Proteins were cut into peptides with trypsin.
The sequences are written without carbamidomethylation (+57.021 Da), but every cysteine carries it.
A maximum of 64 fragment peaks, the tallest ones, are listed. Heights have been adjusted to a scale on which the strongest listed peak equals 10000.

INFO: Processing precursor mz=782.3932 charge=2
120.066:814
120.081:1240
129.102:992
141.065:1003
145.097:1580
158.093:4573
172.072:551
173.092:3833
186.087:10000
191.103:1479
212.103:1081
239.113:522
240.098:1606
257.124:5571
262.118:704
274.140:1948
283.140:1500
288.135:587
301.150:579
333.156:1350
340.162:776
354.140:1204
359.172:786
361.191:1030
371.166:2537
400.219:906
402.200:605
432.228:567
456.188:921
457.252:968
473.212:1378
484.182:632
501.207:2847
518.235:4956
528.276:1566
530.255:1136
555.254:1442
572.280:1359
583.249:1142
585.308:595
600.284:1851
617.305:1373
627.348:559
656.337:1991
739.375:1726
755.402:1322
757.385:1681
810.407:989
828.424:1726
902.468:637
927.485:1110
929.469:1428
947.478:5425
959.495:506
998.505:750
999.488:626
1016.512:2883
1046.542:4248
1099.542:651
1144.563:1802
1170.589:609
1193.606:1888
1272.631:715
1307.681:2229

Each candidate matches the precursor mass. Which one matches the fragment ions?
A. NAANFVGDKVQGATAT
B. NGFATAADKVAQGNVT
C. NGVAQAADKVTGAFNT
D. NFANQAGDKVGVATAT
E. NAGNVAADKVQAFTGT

Best fit: A
Matches among the b and y ions: 13 for A, 3 for B, 3 for C, 5 for D and 2 for E.

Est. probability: 0.99
What each peak is: y1 (120.066) | y2 (191.103) | y10 (947.478) | y11 (1046.542) | y12 (1193.606) | b2 (186.087) | b3 (257.124) | b4 (371.166) | b5 (518.235) | b6 (617.305) | b10 (1016.512) | b11 (1144.563) | b13 (1272.631) | y2-H2O (173.092) | y3-H2O (274.140) | y5-H2O (402.200) | y6-H2O (530.255) | y10-H2O (929.469) | b3-H2O (239.113) | b3-NH3 (240.098) | b4-NH3 (354.140) | b5-NH3 (501.207) | b6-NH3 (600.284) | b10-H2O (998.505) | b10-NH3 (999.488) | a2 (158.093) | int. NF (262.118) | int. GDK (301.150) | int. ANF (333.156) | int. VGDK (400.219) | imm. F (120.081)